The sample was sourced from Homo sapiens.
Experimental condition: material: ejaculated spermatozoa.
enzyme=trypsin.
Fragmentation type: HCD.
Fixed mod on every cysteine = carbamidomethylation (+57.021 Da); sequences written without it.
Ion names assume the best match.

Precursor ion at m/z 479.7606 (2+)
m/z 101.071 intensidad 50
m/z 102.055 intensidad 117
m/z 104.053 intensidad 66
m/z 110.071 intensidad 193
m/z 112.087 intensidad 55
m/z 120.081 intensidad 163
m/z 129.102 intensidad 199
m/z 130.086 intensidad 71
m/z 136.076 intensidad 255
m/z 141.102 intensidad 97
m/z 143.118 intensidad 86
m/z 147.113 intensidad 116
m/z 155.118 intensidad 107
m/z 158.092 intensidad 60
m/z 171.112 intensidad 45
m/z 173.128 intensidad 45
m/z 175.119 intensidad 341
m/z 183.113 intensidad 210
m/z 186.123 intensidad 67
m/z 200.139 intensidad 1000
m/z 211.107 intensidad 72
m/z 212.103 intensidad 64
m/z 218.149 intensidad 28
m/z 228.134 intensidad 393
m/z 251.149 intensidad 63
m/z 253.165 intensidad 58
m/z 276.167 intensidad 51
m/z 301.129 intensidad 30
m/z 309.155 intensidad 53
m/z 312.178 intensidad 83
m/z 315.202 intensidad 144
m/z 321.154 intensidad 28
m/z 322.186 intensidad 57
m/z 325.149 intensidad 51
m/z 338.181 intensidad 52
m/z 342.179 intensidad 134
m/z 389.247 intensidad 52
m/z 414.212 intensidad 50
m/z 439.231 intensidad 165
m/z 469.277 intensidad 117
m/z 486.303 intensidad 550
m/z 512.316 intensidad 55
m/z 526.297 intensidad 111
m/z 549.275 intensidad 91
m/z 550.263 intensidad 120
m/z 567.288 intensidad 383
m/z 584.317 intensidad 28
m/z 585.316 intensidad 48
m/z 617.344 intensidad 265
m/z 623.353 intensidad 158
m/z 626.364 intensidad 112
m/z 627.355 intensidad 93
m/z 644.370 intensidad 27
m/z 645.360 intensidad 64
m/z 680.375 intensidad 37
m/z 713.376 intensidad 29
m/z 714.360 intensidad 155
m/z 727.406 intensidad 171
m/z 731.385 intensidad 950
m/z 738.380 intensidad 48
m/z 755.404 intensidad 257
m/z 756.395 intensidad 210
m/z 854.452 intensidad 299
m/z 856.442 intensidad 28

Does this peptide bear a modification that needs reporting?
No, nothing to report.

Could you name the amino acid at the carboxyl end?
That is arginine (R).

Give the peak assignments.
104.05	imm M
112.09	imm R-NH3
158.09	y1-NH3
175.12	y1
200.14	a2
211.11	b2-NH3
228.13	b2
276.17	y2
325.15	b3-NH3
342.18	b3
389.25	y3
469.28	y4-NH3
486.30	y4
617.34	y5
713.38	y6-H2O
714.36	y6-NH3
731.39	y6

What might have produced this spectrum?
NLNMPLTR (confidence 99%)